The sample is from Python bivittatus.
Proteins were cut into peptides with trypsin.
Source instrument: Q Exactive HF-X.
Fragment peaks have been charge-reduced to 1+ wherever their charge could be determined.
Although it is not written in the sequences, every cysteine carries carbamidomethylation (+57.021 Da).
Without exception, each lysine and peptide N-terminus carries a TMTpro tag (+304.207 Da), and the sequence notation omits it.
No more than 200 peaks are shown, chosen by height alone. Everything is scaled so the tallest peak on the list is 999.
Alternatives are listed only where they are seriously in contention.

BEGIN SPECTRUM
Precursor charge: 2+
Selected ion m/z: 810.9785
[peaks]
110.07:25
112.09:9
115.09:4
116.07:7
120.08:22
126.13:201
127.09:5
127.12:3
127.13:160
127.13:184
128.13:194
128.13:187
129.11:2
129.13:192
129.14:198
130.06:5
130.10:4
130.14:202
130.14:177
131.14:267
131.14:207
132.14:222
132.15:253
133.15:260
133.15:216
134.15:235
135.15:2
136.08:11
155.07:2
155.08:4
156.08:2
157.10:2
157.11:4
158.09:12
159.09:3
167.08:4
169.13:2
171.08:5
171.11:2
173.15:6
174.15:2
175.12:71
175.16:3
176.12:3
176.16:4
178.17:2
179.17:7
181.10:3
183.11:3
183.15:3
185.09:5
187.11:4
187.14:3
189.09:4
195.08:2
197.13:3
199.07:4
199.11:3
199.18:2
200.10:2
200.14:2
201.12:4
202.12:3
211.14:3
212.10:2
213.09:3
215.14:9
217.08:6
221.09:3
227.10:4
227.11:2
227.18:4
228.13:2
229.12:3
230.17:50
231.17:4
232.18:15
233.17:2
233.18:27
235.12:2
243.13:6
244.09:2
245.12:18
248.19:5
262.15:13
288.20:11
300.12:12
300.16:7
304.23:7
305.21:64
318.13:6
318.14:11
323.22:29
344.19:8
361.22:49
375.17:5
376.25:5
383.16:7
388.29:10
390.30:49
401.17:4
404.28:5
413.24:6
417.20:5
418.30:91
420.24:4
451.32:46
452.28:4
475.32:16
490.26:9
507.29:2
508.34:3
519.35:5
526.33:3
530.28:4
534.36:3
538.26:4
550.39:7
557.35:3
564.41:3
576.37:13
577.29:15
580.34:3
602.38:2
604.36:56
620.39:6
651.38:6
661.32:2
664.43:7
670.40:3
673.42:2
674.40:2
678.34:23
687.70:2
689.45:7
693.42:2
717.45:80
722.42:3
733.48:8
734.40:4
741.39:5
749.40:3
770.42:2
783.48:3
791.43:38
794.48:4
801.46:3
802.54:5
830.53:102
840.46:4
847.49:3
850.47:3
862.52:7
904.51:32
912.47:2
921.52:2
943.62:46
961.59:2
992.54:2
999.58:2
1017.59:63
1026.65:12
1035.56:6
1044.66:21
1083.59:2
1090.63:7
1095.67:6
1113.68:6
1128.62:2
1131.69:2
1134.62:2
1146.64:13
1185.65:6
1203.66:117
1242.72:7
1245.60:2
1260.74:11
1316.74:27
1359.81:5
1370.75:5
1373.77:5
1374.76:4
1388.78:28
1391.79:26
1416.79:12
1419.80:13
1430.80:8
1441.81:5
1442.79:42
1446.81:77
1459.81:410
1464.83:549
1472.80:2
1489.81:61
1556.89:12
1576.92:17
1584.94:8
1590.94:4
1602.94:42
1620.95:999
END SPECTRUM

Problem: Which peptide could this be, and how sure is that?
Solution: LGELIITSEVSR
Chance of being right: 99%

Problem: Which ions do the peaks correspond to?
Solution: 175.12 [y_1], 262.15 [y_2], 361.22 [y_3], 490.26 [y_4], 577.29 [y_5], 678.34 [y_6], 791.43 [y_7], 904.51 [y_8], 1017.59 [y_9], 1146.64 [y_10], 1203.66 [y_11], 418.30 [b_1], 475.32 [b_2], 604.36 [b_3], 717.45 [b_4], 830.53 [b_5], 943.62 [b_6], 1044.66 [b_7], 1131.69 [b_8], 1260.74 [b_9], 1359.81 [b_10], 157.11 [y_1-H2O], 158.09 [y_1-NH3], 245.12 [y_2-NH3], 344.19 [y_3-NH3], 661.32 [y_6-NH3], 999.58 [y_9-H2O], 1128.62 [y_10-H2O], 1185.65 [y_11-H2O], 1026.65 [b_7-H2O], 1113.68 [b_8-H2O], 1242.72 [b_9-H2O], 390.30 [a_1], 576.37 [a_3], 689.45 [a_4], 802.54 [a_5], 1620.95 [p], 300.12 [internal-TSE-H2O], 300.16 [internal-GEL], 318.13 [internal-TSE], 413.24 [internal-GELI], 417.20 [internal-TSEV], 112.09 [immonium R-NH3], 129.11 [immonium R], 305.21 [cleaved tag], 126.13 [reporter ion], 127.12 [reporter ion], 127.13 [reporter ion], 127.13 [reporter ion], 128.13 [reporter ion], 128.13 [reporter ion], 129.13 [reporter ion], 129.14 [reporter ion], 130.14 [reporter ion], 130.14 [reporter ion], 131.14 [reporter ion], 131.14 [reporter ion], 132.14 [reporter ion], 132.15 [reporter ion], 133.15 [reporter ion], 133.15 [reporter ion], 134.15 [reporter ion], 135.15 [reporter ion], 176.12 [y_1 iso1]

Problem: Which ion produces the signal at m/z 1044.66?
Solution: The ion b_7 gives the peak at m/z 1044.66; it corresponds to the first 7 residues (LGELIIT), charge 1+.

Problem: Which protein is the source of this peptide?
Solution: Large ribosomal subunit protein mL62 (MRPL58, A0A9F2N923), residues 131 to 142.

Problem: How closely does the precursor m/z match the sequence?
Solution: theoretical_mz=810.9782; error=+0.4 ppm.

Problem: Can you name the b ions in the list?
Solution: b1, b2, b3, b4, b5, b6, b7, b8, b9 and b10.